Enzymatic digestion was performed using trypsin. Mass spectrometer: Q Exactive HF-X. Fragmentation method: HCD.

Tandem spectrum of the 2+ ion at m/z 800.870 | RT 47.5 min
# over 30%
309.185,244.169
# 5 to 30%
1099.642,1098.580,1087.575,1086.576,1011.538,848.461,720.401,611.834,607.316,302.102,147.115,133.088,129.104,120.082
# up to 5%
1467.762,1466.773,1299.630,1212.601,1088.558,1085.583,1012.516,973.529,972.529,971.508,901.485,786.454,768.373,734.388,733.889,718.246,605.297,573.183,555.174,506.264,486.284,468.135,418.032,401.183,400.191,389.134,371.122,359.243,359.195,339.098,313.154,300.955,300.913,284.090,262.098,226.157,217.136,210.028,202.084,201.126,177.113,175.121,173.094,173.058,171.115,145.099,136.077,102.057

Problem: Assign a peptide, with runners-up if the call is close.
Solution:
  N[Deamidated]GESNSYQITFDPK	98%

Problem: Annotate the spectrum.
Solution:
* 147.115 = y1
* 244.169 = y2
* 359.195 = y3
* 506.264 = y4
* 607.316 = y5
* 720.401 = y6
* 848.461 = y7
* 1212.601 = y10
* 1299.630 = y11
* 173.058 = b2
* 302.102 = b3
* 389.134 = b4
* 129.104 = y1-H2O
* 226.157 = y2-H2O
* 284.090 = b3-H2O
* 371.122 = b4-H2O
* 573.183 = b6-NH3
* 102.057 = imm(E)
* 120.082 = imm(F)
* 136.077 = imm(Y)

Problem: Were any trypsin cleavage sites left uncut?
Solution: Missed sites: 0.